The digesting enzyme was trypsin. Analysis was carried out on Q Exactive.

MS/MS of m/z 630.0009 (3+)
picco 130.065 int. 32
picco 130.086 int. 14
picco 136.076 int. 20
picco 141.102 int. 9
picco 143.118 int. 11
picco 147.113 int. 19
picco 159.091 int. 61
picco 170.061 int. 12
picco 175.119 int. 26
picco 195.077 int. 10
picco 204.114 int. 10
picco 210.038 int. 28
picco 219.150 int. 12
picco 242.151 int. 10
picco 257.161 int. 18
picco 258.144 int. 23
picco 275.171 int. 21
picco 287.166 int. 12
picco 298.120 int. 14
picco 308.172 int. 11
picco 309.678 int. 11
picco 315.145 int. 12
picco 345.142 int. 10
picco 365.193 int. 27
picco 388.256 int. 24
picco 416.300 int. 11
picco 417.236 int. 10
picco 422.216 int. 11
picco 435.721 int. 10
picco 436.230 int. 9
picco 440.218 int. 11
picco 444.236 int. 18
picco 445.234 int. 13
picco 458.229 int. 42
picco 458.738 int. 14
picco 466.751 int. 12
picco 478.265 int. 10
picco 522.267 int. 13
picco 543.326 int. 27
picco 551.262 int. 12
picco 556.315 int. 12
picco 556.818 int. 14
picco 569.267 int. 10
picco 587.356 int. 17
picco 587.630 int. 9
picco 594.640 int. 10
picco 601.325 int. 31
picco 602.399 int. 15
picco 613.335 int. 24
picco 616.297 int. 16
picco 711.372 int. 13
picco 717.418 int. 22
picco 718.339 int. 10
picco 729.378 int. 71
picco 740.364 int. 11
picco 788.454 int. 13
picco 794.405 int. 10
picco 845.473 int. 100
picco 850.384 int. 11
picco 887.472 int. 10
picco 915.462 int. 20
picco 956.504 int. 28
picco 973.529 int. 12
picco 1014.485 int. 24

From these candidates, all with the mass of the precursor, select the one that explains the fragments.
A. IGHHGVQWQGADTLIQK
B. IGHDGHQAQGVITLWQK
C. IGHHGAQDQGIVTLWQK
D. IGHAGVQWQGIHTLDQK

A - IGHHGVQWQGADTLIQK. How many b and y ions does each candidate match? 15 for A, 4 for B, 4 for C and 4 for D.

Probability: 99%
Fragment assignments: 130.086 (y1-NH3), 143.118 (a2), 147.113 (y1), 159.091 (imm. W), 242.151 (internal-IQ), 257.161 (y2-H2O), 258.144 (y2-NH3), 275.171 (y2), 308.172 (b3), 315.145 (internal-QW), 345.142 (internal-GADT), 365.193 (b7(2+)), 388.256 (y3), 417.236 (a4), 422.216 (internal-HGVQ), 445.234 (b4), 458.229 (b8(2+)), 478.265 (y9-H2O(2+)), 522.267 (b9(2+)), 601.325 (b6), 711.372 (b7-H2O), 717.418 (y6), 729.378 (b7), 788.454 (y7), 845.473 (y8), 915.462 (b8), 956.504 (y9-NH3), 973.529 (y9)